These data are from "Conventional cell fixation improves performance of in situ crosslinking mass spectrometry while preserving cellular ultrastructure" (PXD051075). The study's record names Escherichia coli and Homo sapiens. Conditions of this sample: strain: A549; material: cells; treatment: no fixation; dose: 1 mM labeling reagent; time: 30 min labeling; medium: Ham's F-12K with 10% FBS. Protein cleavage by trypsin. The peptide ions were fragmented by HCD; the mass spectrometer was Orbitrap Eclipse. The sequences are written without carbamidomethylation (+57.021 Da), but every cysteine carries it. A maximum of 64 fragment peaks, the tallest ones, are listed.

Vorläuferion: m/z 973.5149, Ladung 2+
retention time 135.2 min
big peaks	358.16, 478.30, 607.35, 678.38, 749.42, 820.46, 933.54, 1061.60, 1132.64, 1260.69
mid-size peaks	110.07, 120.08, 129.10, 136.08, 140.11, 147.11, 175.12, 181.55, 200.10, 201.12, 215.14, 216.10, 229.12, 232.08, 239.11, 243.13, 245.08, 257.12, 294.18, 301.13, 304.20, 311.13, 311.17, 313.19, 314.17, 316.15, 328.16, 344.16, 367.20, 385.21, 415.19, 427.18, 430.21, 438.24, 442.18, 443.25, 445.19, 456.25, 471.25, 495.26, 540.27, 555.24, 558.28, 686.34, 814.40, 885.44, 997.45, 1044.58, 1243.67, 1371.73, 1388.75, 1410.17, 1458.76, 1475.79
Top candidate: IEDLSQQAQLAAAEK[+56.0262]FK
How sure: probable
Theoretical neutral mass: 1945.0157 Da | Precursor mass error: -0.2 ppm | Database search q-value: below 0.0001 | Source protein: Nascent polypeptide-associated complex subunit alpha (NACA, Q13765) | Residues: 128-144 | Protein's organism: Homo sapiens | Order not fixed by the main ion series: I1-E2
Interpreted peaks:
- immonium F, 120.08
- y1-H2O, 129.10
- y1, 147.11
- internal-QA, 200.10
- internal-LS, 201.12
- a2, 215.14
- internal-SQ, 216.10
- internal-DL, 229.12
- b2, 243.13
- internal-ED, 245.08
- internal-QQ, 257.12
- y2, 294.18
- internal-AQL, 313.19
- internal-EK[+56.0262], 314.17
- internal-DLS, 316.15
- internal-QQA, 328.16
- internal-SQQ, 344.16
- b3, 358.16
- internal-AEK[+56.0262]-H2O, 367.20
- internal-AEK[+56.0262], 385.21
- internal-SQQA, 415.19
- a4, 443.25
- internal-EDLS, 445.19
- internal-AAEK[+56.0262], 456.25
- b4, 471.25
- y3, 478.30
- b5-H2O, 540.27
- b5, 558.28
- y4, 607.35
- y5, 678.38
- b6, 686.34
- y6, 749.42
- b7, 814.40
- y7, 820.46
- b8, 885.44
- y8, 933.54
- y9-NH3, 1044.58
- y9, 1061.60
- y10, 1132.64
- y11-NH3, 1243.67
- y11, 1260.69
- y12-NH3, 1371.73
- y12, 1388.75
- y13-NH3, 1458.76
- y13, 1475.79